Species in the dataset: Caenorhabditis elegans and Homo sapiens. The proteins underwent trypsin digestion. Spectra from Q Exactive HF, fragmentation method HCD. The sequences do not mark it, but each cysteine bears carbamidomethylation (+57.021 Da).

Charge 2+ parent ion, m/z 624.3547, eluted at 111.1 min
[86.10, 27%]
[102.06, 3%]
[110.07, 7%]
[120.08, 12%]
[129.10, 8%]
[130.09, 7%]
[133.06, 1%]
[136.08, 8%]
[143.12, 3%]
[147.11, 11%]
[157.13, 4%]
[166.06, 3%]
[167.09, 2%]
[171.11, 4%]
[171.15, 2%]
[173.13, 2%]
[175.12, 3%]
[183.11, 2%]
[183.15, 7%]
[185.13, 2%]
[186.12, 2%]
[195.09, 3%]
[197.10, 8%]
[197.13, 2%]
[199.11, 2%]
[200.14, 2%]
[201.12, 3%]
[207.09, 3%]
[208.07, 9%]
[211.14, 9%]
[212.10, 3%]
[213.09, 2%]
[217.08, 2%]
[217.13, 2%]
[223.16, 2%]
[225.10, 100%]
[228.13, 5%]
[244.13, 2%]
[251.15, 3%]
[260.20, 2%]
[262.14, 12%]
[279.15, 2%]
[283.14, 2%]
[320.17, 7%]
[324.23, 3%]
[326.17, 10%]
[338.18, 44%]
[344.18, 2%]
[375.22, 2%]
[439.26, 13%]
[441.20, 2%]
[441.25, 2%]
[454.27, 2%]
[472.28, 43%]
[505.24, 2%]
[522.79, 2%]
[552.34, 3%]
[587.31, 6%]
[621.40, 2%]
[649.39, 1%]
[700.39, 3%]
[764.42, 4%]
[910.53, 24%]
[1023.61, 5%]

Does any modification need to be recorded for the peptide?
No reportable modification.

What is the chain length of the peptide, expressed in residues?
11 residues.

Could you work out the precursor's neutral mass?
1246.695 Da, from (m/z − 1.00728) × 2.

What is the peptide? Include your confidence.
SHLPLIDPLDK
ID confidence: very high

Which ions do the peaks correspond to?
y(1) = 147.11; y(2) = 262.14; y(3) = 375.22; y(4) = 472.28; y(5) = 587.31; y(6) = 700.39; y(8) = 910.53; y(9) = 1023.61; b(2) = 225.10; b(3) = 338.18; y(1)-H2O = 129.10; y(1)-NH3 = 130.09; y(2)-H2O = 244.13; y(4)-H2O = 454.27; b(2)-H2O = 207.09; b(3)-H2O = 320.17; a(2) = 197.10; int(LP-CO) = 183.15; int(LP) = 211.14; int(DP) = 213.09; int(HL-CO) = 223.16; int(HL) = 251.15; int(LPL) = 324.23; int(IDP) = 326.17; int(PLID) = 439.26; int(DPLD) = 441.20; int(PLIDPL) = 649.39; Imm-L/I = 86.10; Imm-H = 110.07

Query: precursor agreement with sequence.
Compared with the calculated m/z (624.3533), the error amounts to +2.2 ppm.

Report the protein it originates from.
Aminomethyltransferase (gcst-1, Q22968, Caenorhabditis elegans), residues 330 to 340.